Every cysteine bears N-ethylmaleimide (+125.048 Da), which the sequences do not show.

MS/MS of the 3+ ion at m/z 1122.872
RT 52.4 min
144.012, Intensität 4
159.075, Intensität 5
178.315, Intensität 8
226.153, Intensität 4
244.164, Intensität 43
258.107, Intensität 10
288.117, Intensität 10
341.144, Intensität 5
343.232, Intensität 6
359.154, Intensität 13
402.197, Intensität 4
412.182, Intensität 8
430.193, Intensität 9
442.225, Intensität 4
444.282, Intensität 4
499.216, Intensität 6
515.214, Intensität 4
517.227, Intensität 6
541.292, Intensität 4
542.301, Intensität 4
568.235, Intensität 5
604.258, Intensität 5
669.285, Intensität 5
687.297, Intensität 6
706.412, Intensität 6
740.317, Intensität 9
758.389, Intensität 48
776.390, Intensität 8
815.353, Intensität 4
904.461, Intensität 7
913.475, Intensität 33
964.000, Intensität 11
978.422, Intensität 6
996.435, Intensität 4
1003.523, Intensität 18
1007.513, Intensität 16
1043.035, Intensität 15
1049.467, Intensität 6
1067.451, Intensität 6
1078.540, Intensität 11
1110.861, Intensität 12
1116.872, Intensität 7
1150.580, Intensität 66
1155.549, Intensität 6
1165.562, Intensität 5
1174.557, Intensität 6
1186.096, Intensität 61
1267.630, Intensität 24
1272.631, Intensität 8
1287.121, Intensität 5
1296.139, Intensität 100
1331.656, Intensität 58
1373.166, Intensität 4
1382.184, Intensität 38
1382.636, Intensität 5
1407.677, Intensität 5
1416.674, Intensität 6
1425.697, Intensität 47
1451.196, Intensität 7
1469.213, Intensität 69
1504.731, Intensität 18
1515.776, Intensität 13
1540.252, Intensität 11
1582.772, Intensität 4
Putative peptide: TGEAASSTAGYAGSAASTPNVPGGPTREDYVTVPK, 0.99
Modified residues: none; Monoisotopic mass: 3365.6012 Da; Matched intensity: 86%; Backbone bonds with an ion: 21 of 34; Neutral mass: 3365.594 Da; Stretches of unproven order: T1-G2, G13-S14, P19-V21, P22-D29, Y30-V31, P34-K35
Labelled peaks: y(26)++ (1296.139), y(30)++ (1469.213), y(23)++ (1150.580), y(24)++ (1186.096), y(27)++ (1331.656), y(14)++ (758.389), y(29)++ (1425.697), y(2)+ (244.164), y(28)++ (1382.184), y(17)++ (913.475), y(25)++ (1267.630), y(31)++ (1504.731), y(19)++ (1007.513), y(20)++ (1043.035), y(14)+ (1515.776), b(4)+ (359.154), y(21)++ (1078.540), y(32)++ (1540.252), y(18)++ (964.000), b(3)+ (288.117), int GEA (258.107), b(5)+ (430.193), b(5)-H2O+ (412.182), y(17)-H2O++ (904.461), p-H2O+++ (1116.872), b(6)+ (517.227), y(29)-H2O++ (1416.674), b(8)-H2O+ (687.297), y(6)+ (706.412), y(3)+ (343.232), b(12)+ (1067.451), b(11)-H2O+ (978.422), b(6)-H2O+ (499.216), b(7)+ (604.258), b(4)-H2O+ (341.144), y(26)-H2O++ (1287.121), b(2)+ (159.075), b(11)+ (996.435), b(10)-H2O+ (815.353), y(4)+ (444.282), y(28)-H2O++ (1373.166), a(5)+ (402.197), y(2)-H2O+ (226.153)

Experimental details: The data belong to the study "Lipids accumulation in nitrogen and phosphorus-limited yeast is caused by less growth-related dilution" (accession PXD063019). The study's record names Yarrowia lipolytica and Rhodotorula toruloides. The sample: strain: IFO0880; material: cells; method: label-free data-dependent acquisition, Orbitrap Fusion Lumos. Cleaved with trypsin. Dissociation method: HCD.